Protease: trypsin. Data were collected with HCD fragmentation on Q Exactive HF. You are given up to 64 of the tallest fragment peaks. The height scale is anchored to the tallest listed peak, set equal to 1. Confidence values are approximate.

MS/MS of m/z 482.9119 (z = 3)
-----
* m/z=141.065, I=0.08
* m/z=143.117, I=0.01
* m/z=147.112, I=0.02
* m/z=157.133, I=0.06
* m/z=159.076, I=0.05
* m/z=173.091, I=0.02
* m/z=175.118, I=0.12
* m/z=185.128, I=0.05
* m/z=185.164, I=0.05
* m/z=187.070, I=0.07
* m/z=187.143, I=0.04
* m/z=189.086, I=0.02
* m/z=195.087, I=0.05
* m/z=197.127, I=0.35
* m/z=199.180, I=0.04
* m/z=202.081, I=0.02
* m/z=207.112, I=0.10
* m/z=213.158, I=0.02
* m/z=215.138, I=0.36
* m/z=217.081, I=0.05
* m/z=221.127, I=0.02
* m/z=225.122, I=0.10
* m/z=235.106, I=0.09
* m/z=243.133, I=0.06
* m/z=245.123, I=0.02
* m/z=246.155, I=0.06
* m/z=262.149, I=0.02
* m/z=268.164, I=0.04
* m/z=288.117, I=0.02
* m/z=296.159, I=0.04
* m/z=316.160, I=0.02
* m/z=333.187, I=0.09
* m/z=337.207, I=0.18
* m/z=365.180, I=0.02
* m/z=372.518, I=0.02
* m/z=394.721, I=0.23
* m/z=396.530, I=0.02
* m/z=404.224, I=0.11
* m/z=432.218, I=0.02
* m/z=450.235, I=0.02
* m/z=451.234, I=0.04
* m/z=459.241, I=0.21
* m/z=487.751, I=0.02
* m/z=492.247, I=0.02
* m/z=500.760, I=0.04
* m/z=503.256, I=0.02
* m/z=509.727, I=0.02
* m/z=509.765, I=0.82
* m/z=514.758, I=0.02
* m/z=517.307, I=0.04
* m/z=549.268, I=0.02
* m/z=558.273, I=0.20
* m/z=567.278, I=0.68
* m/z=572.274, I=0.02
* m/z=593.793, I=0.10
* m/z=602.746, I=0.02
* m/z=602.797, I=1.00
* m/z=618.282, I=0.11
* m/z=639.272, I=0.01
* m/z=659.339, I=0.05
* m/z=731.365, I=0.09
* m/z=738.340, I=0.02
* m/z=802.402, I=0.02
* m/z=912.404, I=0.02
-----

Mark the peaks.
141.065 is int. AS-H2O; 157.133 is int. LA-CO; 159.076 is int. AS; 175.118 is y1; 185.128 is int. LA; 187.070 is int. AD; 189.086 is int. DT-CO; 215.138 is a2; 217.081 is int. DT; 225.122 is b2-H2O; 243.133 is b2; 245.123 is y2-NH3; 262.149 is y2; 288.117 is int. ADT; 296.159 is b3-H2O; 316.160 is y3-NH3; 333.187 is y3; 337.207 is y6++; 394.721 is y7++; 404.224 is y4; 450.235 is y8-H2O++; 459.241 is y8++; 500.760 is y9-H2O++; 509.765 is y9++; 517.307 is y5; 558.273 is y10-H2O++; 567.278 is y10++; 593.793 is y11-H2O++; 602.797 is y11++; 659.339 is y12++; 912.404 is b8-H2O

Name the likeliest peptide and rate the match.
ELADTEDRIAASR (0.99)

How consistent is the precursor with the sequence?
The expected m/z is 482.9110, making the error +2.0 ppm.

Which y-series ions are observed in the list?
y1, y2, y3, y4, y5, y6, y7, y8, y9, y10, y11 and y12.